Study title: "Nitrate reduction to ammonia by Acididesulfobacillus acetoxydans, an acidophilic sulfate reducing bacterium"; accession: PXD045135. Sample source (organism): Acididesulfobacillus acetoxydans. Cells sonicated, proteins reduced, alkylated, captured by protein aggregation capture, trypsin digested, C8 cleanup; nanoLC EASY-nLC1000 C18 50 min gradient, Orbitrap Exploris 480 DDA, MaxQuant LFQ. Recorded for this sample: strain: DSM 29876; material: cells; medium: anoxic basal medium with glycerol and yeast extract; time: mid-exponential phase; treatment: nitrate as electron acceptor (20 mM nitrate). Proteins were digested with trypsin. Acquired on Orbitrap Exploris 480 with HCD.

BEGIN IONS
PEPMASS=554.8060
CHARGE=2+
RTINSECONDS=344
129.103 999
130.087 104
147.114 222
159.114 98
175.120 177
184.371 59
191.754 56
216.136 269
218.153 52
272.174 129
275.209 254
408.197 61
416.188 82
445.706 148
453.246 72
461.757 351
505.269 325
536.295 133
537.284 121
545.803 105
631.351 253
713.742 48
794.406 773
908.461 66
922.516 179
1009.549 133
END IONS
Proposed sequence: VSKYEQAGVK 0.99
Mods: none | Precursor error: +4.5 ppm | Matched intensity: 74% | Backbone bonds with an ion: 5 of 9 | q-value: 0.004 | Protein: Endonuclease, Uma2 (Restriction endonuclease fold) (DEACI_0237, A0A8S0WVI2) | Location: 130-139 | Measured neutral mass: 1107.597 Da | Order not shown by the fragments: E5-V9
Annotation: y1 at 147.114 | y6 at 631.351 | y7 at 794.406 | y8 at 922.516 | y8^2+ at 461.757 | y9 at 1009.549 | y9^2+ at 505.269 | y1-H2O at 129.103 | y1-NH3 at 130.087 | y8-NH3^2+ at 453.246 | a2 at 159.114 | p-H2O^2+ at 545.803 | SK internal at 216.136